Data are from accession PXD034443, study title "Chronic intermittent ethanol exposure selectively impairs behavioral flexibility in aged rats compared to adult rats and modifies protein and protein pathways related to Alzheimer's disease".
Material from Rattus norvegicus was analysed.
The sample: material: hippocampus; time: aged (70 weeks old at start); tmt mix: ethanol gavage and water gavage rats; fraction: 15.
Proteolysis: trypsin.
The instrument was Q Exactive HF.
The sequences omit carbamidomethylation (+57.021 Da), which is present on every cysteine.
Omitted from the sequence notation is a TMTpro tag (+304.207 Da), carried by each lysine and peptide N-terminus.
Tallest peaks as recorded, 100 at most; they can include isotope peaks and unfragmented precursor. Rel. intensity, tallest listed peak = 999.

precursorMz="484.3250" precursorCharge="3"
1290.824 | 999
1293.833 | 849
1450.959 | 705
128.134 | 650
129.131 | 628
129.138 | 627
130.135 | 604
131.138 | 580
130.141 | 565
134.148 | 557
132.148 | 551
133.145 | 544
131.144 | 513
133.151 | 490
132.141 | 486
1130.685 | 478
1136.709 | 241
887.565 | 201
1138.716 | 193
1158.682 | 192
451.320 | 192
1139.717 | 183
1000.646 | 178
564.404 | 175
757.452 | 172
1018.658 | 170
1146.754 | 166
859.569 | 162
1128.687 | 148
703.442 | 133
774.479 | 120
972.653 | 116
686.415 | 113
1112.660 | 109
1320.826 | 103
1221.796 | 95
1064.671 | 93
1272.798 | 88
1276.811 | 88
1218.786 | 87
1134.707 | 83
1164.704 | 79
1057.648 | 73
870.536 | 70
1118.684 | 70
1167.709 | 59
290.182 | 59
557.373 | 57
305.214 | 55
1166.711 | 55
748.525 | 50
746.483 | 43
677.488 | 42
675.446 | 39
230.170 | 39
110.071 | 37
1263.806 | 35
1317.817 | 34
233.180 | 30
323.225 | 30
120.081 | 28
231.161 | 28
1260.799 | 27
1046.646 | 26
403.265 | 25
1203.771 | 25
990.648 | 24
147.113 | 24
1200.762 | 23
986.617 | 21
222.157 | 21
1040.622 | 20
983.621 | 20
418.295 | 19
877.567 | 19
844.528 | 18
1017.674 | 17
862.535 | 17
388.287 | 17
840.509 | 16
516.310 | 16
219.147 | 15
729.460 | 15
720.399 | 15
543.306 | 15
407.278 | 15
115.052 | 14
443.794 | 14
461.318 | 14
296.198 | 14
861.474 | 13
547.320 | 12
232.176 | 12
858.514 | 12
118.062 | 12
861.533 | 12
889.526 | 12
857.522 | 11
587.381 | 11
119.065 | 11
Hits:
1. RIEAILK [90%]
2. RLEALLK [5%]
Leucine and isoleucine cannot be told apart here.
Calculated monoisotopic mass: 1449.9528 Da | Error: +0.2 ppm | Explained intensity: 63% | Bond coverage: 6 of 6 | Precursor neutral mass: 1449.953 Da | Order taken from the database: none
Assigned peaks, assuming the first:
128.134: reporter
129.131: reporter
129.138: reporter
130.135: reporter
130.141: reporter
131.138: reporter
131.144: reporter
132.141: reporter
132.148: reporter
133.145: reporter
133.151: reporter
134.148: reporter
231.161: b1++
305.214: intact tag
451.320: y1
461.318: b1
557.373: b2-NH3
564.404: y2
675.446: a3
677.488: y3
686.415: b3-NH3
703.442: b3
746.483: a4
748.525: y4
757.452: b4-NH3
774.479: b4
859.569: a5
870.536: b5-NH3
877.567: y5
887.565: b5
972.653: a6
983.621: b6-NH3
990.648: y6
1000.646: b6
1450.959: p